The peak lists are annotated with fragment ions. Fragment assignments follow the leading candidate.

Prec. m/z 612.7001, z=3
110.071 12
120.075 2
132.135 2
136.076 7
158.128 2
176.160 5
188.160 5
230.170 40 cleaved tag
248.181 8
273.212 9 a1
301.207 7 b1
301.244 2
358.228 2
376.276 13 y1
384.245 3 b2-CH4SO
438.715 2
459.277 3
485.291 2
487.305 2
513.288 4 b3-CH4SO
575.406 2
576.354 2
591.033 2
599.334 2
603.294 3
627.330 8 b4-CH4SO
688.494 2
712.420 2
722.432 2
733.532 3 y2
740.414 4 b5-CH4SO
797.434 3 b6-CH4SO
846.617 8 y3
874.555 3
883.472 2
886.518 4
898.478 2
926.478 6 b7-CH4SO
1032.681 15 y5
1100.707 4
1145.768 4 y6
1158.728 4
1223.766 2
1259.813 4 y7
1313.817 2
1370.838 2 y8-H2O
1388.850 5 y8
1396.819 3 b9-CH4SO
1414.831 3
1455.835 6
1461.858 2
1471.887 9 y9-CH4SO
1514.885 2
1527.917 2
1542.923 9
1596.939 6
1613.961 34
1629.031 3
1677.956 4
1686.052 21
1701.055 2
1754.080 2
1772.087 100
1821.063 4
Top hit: (+229.16)-AM(+15.99)ENIGELK(+229.16)K(+229.16)
Assignment confidence: 99%
Not ruled out: -
Chemical formula: C72[13C]12H145N16[15N]3O23S
Calculated mass: 1835.0795 Da
Mass error: -0.6 ppm
Explained intensity: 34%
Source protein: Probable ATP-dependent RNA helicase DDX46 (DDX46, Q7L014)
Position in protein: 178-187
Organism: Homo sapiens
Observed mass: 1835.078 Da
Residues the ladder does not order: G6-E7

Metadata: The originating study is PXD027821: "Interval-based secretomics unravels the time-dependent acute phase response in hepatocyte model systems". Species: Homo sapiens. Conditions of this sample: material: secretome (cell culture supernatant). Protease: trypsin. The mass spectrometer was Q Exactive.